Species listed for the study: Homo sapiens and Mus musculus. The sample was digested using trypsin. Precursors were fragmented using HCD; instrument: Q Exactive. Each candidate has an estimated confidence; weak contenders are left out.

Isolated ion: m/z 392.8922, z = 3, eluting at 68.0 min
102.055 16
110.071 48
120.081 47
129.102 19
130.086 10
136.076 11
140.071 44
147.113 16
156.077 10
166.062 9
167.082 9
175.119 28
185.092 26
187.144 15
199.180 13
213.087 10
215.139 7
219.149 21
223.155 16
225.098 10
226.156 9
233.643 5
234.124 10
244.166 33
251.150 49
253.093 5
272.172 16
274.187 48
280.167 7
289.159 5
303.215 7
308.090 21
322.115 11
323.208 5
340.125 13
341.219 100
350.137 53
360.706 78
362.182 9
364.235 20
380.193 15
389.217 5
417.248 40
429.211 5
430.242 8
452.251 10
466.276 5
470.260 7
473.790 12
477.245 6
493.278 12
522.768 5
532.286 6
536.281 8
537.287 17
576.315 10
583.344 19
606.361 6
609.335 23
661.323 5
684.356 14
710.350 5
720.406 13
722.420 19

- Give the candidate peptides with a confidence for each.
  ETLLHLEPPK, probability 99%

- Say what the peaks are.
  m/z 341.22: y(3)
m/z 360.71: y(6) 2+
m/z 110.07: immonium H
m/z 417.25: y(7) 2+
m/z 244.17: y(2)
m/z 364.24: internal-LLH
m/z 129.10: y(1)-H2O
m/z 583.34: y(5)
m/z 147.11: y(1)
m/z 102.06: a(1)
m/z 380.19: internal-HLE
m/z 720.41: y(6)
m/z 493.28: internal-LHLE
m/z 473.79: y(8) 2+
m/z 213.09: b(2)-H2O
m/z 130.09: y(1)-NH3
m/z 576.32: b(5)-H2O
m/z 452.25: y(4)-H2O
m/z 226.16: y(2)-H2O
m/z 362.18: internal-HLE-H2O
m/z 470.26: y(4)
m/z 477.25: internal-HLEP
m/z 323.21: y(3)-H2O

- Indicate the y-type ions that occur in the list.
  y1, y2, y3, y4, y5, y6, y7 and y8.